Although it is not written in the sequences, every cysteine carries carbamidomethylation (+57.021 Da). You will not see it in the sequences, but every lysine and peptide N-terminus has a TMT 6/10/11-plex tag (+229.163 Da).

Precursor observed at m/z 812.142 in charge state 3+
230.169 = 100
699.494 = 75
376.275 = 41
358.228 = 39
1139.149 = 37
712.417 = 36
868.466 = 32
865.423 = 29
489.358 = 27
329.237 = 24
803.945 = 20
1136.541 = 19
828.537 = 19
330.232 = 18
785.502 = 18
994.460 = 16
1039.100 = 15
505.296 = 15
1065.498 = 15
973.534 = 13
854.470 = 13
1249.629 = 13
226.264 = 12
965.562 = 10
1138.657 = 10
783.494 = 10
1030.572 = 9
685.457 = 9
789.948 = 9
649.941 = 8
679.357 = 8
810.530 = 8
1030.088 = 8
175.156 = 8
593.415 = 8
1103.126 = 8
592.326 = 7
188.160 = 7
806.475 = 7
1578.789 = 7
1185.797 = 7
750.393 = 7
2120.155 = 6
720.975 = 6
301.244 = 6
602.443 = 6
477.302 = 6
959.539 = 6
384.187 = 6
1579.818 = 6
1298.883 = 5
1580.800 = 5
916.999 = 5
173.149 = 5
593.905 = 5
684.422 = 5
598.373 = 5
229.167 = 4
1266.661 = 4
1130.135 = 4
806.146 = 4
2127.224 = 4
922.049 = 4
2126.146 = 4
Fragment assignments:
cleaved tag: 230.17
a1+: 330.23
b1+: 358.23
y1+: 376.28
a2+: 477.30
y2+: 489.36
b2+: 505.30
b3+: 592.33
y3+: 602.44
y7++: 649.94
b4+: 679.36
y8++: 685.46
y4+: 699.49
y9++: 720.98
b5+: 750.39
y10++: 785.50
b11++: 803.95
precursor-H2O+++: 806.15
precursor-NH3+++: 806.48
y5-H2O+: 810.53
y5+: 828.54
b6+: 865.42
b12++: 868.47
b13++: 917.00
y13++: 922.05
y14++: 965.56
b14++: 973.53
b7+: 994.46
b15++: 1030.09
y15-NH3++: 1030.57
y15++: 1039.10
b8+: 1065.50
b9+: 1136.54
y6+: 1185.80
b10+: 1249.63
y7+: 1298.88
Assignment: QFSSADEAALKEPIIK (very high, 99%)
Mods: only the fixed ones
Chemical formula: C102[13C]12H187N22[15N]3O32
Taxon: Homo sapiens
Observed mass: 2433.404 Da
Residues whose order the peaks leave open: none

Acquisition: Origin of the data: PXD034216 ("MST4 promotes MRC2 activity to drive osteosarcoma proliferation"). Species sampled: Homo sapiens. Recorded for this sample: strain: SaOS-2; material: osteosarcoma cells; tmt mix: MST4 overexpression and empty vector control, three replicates each. Digested with trypsin. Instrument = Orbitrap Fusion; fragmentation = HCD.